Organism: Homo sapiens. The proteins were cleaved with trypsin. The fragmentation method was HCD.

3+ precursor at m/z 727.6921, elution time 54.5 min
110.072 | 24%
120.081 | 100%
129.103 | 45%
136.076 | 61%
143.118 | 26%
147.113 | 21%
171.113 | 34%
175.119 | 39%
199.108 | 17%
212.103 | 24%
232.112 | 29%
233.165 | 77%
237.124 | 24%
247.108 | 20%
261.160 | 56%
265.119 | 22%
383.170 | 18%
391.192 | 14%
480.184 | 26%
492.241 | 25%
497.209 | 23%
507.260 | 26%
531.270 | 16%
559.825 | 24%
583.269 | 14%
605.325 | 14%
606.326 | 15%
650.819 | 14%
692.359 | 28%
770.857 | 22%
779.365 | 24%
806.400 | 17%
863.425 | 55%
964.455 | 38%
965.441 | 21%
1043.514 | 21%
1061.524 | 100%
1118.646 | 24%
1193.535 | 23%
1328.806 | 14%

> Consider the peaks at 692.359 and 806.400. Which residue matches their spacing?
Subtraction gives 114.041, which matches the residue mass of asparagine (N) (114.043).

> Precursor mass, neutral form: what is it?
From (m/z − 1.00728) × 3 we get 2180.054 Da.

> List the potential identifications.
{"FLYTVPNGNNPTGNSLTSER": "99%"}

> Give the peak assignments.
175.119 (y1) | 391.192 (y3) | 492.241 (y4) | 605.325 (y5) | 692.359 (y6) | 806.400 (y7) | 863.425 (y8) | 1061.524 (y10) | 531.270 (y10²⁺) | 779.365 (y15²⁺) | 261.160 (b2) | 1043.514 (y10-H2O) | 770.857 (y15-NH3²⁺) | 507.260 (b4-H2O) | 606.326 (b5-H2O) | 233.165 (a2) | 171.113 (internal PT-CO) | 199.108 (internal PT) | 212.103 (internal PN) | 237.124 (internal YT-CO) | 247.108 (internal YT-H2O) | 265.119 (internal YT) | 383.170 (internal PNGN) | 497.209 (internal PNGNN) | 120.081 (immonium F) | 136.076 (immonium Y)

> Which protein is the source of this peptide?
Kynurenine/alpha-aminoadipate aminotransferase, mitochondrial (AADAT, Q8N5Z0), residues 193 to 212.

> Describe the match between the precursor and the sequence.
The m/z calculates to 727.6905, so the error is +2.1 ppm.

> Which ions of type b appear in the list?
b2.

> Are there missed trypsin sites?
None.